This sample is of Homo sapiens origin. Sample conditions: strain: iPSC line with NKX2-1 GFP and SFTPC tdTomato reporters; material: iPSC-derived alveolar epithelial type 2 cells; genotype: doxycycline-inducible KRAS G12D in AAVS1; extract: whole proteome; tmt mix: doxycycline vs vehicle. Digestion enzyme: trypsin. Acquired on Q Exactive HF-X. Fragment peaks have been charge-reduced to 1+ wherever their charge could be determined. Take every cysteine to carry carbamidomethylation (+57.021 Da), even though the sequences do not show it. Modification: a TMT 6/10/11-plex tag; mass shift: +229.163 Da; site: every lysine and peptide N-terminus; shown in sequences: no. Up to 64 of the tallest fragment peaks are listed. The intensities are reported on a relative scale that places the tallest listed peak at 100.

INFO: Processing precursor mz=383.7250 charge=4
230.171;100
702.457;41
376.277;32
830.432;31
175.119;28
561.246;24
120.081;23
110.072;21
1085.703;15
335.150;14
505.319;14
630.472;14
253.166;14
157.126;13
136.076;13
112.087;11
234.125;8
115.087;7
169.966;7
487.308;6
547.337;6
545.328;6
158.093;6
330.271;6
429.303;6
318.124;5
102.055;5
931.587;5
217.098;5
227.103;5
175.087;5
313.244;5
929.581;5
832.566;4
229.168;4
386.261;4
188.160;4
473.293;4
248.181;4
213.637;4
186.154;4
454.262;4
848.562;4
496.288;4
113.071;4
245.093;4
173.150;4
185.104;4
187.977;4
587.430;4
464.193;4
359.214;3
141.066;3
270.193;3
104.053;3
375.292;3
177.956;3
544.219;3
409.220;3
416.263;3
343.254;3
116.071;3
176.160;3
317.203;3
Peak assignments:
whole tag: 230.171
b2: 702.457
y6: 830.432
y1: 175.119
y4: 561.246
y2: 335.150
immonium R-NH3: 112.087
y1-NH3: 158.093
y2-NH3: 318.124
immonium E: 102.055
int(IRPE): 496.288
b1: 587.430
y3: 464.193
y4-NH3: 544.219
Shortlist:
* KDIRPECR [high, 99%]
Modifications: only the fixed ones; Elemental formula: C59[13C]8H116N18[15N]2O18S; Calculated monoisotopic mass: 1530.8706 Da; Precursor error: +0.2 ppm; Matched intensity: 45%; Backbone bonds with an ion: 6 of 7; From protein: Nuclear factor 1 C-type (NFIC, P08651); Residues: 82-89; Taxon: Homo sapiens; Neutral mass: 1530.871 Da; Order taken from the database: I3-R4